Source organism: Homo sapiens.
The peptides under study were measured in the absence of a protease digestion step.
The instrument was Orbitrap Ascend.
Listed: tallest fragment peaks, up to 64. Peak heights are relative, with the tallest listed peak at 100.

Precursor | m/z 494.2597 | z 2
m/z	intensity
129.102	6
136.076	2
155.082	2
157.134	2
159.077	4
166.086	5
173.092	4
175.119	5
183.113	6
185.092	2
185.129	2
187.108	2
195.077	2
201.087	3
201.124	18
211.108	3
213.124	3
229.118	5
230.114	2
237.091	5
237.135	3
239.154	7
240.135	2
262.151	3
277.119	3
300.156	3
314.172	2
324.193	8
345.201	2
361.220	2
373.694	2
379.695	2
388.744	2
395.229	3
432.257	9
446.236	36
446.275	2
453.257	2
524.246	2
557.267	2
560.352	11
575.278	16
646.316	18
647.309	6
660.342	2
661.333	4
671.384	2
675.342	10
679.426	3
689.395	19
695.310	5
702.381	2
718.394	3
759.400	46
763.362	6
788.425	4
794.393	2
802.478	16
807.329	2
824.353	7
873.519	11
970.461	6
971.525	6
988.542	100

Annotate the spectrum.
m/z 175.119: y1
m/z 262.151: y2
m/z 446.236: y4
m/z 575.278: y5
m/z 646.316: y6
m/z 759.400: y7
m/z 229.118: b2
m/z 557.267: y5-H2O
m/z 211.108: b2-H2O
m/z 324.193: b3-H2O
m/z 395.229: b4-H2O
m/z 201.124: a2
m/z 314.172: int LAE

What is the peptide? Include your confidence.
EVLAEPSSR
ID confidence: firm
Another precursor seems to contribute: DAIEKAVSR (2+, m/z 494.78): b3 300.156, y3 361.220, y4 432.257, y5 560.352, y6 689.395, y7 802.478, y8 873.519